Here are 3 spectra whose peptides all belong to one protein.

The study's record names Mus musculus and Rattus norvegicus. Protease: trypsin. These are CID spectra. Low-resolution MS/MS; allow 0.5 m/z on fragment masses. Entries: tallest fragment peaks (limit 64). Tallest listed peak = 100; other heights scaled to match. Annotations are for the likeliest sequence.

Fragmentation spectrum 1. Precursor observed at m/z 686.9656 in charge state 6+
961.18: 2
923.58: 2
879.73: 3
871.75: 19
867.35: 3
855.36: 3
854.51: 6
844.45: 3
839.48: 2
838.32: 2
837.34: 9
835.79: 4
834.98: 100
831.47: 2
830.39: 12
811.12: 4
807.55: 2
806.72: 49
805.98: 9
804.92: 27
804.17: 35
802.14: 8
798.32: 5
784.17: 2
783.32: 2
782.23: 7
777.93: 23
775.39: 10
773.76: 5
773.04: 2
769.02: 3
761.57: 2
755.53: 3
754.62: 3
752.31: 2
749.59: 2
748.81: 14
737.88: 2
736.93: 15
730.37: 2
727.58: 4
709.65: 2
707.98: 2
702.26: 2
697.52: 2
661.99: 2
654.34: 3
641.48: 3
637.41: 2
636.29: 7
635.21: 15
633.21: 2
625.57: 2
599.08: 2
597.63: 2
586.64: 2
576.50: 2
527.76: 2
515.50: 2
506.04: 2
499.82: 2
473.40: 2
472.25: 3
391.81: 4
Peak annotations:
mz,ion
736.93,y18+++
775.39,y19+++
804.17,y20+++
837.34,y21+++
472.25,b4
635.21,b5
782.23,b6
830.39,y6-H2O
636.29,b5 isotope
783.32,b6 isotope
831.47,y6-H2O isotope
Candidate sequences:
1. REEGYM[Oxidation]LDDSHC[Carbamidomethyl]VVSDSEAYHLGQEETDWFDKPR [0.99]

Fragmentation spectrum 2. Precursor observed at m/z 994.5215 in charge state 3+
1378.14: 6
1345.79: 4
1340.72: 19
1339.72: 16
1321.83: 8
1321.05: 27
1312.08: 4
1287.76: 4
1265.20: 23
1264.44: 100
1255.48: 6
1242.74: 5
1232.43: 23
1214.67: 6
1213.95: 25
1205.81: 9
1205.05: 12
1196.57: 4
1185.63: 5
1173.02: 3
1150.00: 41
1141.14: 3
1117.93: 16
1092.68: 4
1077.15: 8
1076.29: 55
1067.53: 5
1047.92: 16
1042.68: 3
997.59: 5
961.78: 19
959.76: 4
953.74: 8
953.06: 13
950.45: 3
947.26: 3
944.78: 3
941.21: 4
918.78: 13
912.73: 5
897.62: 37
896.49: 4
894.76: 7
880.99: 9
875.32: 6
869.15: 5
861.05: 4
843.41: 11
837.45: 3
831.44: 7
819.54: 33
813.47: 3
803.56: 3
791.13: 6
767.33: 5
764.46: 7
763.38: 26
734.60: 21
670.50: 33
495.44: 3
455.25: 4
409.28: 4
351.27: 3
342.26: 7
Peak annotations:
mz,ion
409.28,y3
763.38,y7
1185.63,y11
1242.74,y12
1339.72,y13
670.50,y13++
734.60,y14++
791.13,y15++
819.54,y16++
869.15,y17++
897.62,y18++
961.78,y19++
1047.92,y21++
1076.29,y22++
1150.00,y23++
1264.44,y25++
843.41,y25+++
1321.05,y26++
880.99,y26+++
918.78,y27+++
342.26,b3
455.25,b4
831.44,b7
1205.05,y24-H2O++ or y24-NH3++
1213.95,y24++ or b25-H2O++
764.46,y7 isotope
Candidate sequences:
1. DILITQM[Oxidation]GTAQGVGLKPGPVPEPGAEPHR [0.99]

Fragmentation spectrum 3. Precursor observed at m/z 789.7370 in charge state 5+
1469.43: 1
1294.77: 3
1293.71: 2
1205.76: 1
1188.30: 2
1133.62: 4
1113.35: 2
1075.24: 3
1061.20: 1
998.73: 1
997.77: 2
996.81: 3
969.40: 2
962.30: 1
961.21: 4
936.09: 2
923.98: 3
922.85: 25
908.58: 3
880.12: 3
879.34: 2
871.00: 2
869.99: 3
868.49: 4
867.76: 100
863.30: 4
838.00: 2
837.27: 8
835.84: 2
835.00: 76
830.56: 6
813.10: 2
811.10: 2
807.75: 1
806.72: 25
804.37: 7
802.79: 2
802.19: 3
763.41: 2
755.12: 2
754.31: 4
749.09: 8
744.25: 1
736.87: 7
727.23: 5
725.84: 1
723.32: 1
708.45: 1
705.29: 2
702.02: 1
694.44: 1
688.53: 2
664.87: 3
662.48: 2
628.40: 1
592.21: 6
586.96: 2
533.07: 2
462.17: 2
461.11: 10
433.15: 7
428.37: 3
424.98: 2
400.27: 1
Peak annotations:
mz,ion
424.98,y6++
754.31,y12++
811.10,y13++
996.81,y16++
664.87,y16+++
736.87,y18+++
837.27,y21+++
830.56,y6-H2O
461.11,b4-H2O
592.21,b5-H2O
462.17,b4-H2O isotope
Candidate sequences:
1. EEGYMLDDSHC[Carbamidomethyl]VVSDSEAYHLGQEETDWFDKPR [0.99]

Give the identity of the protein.
Protein bassoon (Bsn, O88737, Mus musculus).